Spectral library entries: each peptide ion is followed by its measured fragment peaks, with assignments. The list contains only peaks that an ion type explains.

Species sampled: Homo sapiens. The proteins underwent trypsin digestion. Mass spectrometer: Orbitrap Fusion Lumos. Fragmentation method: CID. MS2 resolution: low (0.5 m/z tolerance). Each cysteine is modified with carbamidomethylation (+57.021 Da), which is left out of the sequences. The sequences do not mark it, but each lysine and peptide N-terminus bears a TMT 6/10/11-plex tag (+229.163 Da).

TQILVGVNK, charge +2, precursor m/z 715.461
BEGIN PEAKS
303.26(37) [a1]
331.27(89) [b1]
376.32(232) [y1]
377.26(42) [y1+i]
431.27(38) [a2]
441.35(37) [b2-18]
459.33(290) [b2]
473.41(80) [y2-17]
490.40(344) [y2]
544.44(167) [a3]
572.42(456) [b3]
589.41(116) [y3]
590.32(34) [y3+i]
629.48(52) [y4-17]
646.50(999) [y4]
647.56(36) [y4+i]
685.51(799) [b4]
686.68(35) [b4+i]
706.67(753) [parent-18^2]
745.54(507) [y5]
756.62(69) [a5]
784.58(675) [b5]
785.71(61) [b5+i]
841.52(232) [b6]
858.64(567) [y6]
859.57(58) [y6+i]
940.75(238) [b7]
971.81(288) [y7]
1054.79(124) [b8]
1082.75(45) [y8-17]
1099.79(179) [y8]
END PEAKS
Reliability: 0.99